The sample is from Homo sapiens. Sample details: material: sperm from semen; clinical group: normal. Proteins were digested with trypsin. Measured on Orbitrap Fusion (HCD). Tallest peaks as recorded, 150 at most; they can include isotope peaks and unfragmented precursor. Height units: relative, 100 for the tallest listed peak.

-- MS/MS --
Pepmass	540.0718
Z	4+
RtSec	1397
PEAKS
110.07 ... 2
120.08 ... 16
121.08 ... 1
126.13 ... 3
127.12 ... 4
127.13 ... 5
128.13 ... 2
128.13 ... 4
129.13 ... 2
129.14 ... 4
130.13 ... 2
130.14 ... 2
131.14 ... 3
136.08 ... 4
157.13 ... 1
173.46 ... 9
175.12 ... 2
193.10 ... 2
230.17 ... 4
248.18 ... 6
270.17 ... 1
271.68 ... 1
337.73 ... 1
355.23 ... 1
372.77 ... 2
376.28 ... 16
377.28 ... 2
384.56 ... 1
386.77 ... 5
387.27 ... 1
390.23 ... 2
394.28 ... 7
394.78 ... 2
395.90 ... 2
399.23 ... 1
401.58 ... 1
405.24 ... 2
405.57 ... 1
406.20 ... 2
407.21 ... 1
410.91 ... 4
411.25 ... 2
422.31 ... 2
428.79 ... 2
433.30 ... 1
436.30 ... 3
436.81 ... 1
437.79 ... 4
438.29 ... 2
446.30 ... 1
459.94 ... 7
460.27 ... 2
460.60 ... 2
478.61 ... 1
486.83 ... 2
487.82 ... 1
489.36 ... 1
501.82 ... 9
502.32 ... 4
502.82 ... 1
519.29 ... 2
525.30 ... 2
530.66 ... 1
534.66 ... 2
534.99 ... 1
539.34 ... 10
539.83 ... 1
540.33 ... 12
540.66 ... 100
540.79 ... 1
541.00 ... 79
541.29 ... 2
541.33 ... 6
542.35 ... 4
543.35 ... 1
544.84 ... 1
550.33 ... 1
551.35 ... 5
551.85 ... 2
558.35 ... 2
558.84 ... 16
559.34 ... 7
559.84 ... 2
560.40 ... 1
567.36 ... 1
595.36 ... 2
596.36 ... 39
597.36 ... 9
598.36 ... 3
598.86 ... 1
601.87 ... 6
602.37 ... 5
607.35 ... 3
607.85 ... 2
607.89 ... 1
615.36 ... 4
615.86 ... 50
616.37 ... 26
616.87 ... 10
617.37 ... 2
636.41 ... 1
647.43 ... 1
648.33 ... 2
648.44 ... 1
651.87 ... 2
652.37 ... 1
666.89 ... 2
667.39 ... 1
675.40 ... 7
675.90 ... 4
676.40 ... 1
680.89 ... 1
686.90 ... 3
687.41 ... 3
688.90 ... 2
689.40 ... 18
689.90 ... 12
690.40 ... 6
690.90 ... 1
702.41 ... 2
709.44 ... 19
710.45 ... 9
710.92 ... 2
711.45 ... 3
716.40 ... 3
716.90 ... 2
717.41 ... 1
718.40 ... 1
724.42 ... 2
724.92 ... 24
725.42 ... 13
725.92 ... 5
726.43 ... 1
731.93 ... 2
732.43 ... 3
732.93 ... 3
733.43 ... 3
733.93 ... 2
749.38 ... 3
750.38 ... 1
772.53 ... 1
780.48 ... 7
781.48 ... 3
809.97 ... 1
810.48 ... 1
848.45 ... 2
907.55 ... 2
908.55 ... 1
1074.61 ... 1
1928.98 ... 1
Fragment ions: y1 (376.28) | y2^2 (270.17) | y3 (596.36) | y4 (709.44) | y4^2 (355.23) | y5 (780.48) | b2^2 (337.73) | b3^2 (394.28) | b4^2 (437.79) | b5^2 (501.82) | b6^2 (558.84) | b7^2 (615.86) | b8^2 (689.40) | b9^2 (724.92) | b11^2 (809.97) | b4-18^2 (428.79) | b6-17^2 (550.33) | b7-17^2 (607.35) | b8-17^2 (680.89) | b9-17^2 (716.40) | immonium F (120.08) | immonium Y (136.08) | tag ion (230.17) | tag reporter (126.13) | tag reporter (127.12) | tag reporter (127.13) | tag reporter (128.13) | tag reporter (128.13) | tag reporter (129.13) | tag reporter (129.14) | tag reporter (130.13) | tag reporter (130.14) | tag reporter (131.14) | immonium F iso1 (121.08) | y1 iso1 (377.28) | b3^2 iso1 (394.78) | b4^2 iso1 (438.29) | b5^2 iso1 (502.32) | b5^2 iso2 (502.82) | b6^2 iso1 (559.34) | b6^2 iso2 (559.84) | y3 iso1 (597.36) | y3 iso2 (598.36) | b7-17^2 iso1 (607.85) | b7^2 iso1 (616.37) | b7^2 iso2 (616.87) | b7^2 iso3 (617.37) | b8^2 iso1 (689.90) | b8^2 iso2 (690.40) | b8^2 iso3 (690.90) | y4 iso1 (710.45) | y4 iso2 (711.45) | b9-17^2 iso1 (716.90) | b9-17^2 iso2 (717.41) | b9^2 iso1 (725.42) | b9^2 iso2 (725.92) | b9^2 iso3 (726.43) | y5 iso1 (781.48)
Candidates, best first:
1) (+229.16)-SK(+229.16)LSQNNFALGYK(+229.16), 99%
Formula: C90[13C]12H164N21[15N]3O26
Calculated mass: 2156.2562 Da
Precursor mass error: +0.9 ppm
From protein: Non-selective voltage-gated ion channel VDAC3 (VDAC3, Q9Y277)
Organism: Homo sapiens
Order not fixed by the main ion series: S1-K2